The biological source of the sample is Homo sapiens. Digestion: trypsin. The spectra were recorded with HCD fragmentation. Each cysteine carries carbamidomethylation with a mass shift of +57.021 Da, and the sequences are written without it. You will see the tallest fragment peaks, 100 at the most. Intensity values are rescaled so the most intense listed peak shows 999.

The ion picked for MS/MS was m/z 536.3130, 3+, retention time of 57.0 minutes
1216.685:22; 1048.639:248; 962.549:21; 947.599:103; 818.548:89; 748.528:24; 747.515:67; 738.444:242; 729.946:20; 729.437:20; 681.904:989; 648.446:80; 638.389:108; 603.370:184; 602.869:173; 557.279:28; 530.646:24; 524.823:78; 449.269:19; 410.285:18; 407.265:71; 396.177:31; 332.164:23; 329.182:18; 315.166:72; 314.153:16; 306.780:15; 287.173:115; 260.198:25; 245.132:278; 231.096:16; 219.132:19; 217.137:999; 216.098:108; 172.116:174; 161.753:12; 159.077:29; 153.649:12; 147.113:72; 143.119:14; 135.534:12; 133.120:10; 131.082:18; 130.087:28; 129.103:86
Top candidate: MLSAGVTEAVLKFLK
Probability correct: 0.99
Modifications: none | Elemental formula: C74H127N17O20S | Matched intensity: 88% | Bond coverage: 12 of 14 | Species: Homo sapiens | Neutral mass: 1605.917 Da
Annotated peaks: 129.10 y1-H2O; 130.09 y1-NH3; 131.08 int. SA-CO; 147.11 y1; 159.08 int. SA; 216.10 int. SAG; 217.14 a2; 231.10 int. TE; 245.13 b2; 260.20 y2; 314.15 b3-H2O; 315.17 int. SAGV; 329.18 int. LSAG; 332.16 b3; 407.27 y3; 524.82 y9^2; 530.65 p-NH3^3; 602.87 y11^2; 603.37 y11^2+i; 638.39 y12^2; 648.45 y5; 681.90 y13^2; 729.44 y14-H2O^2; 738.44 y14^2; 747.52 y6; 818.55 y7; 947.60 y8; 1048.64 y9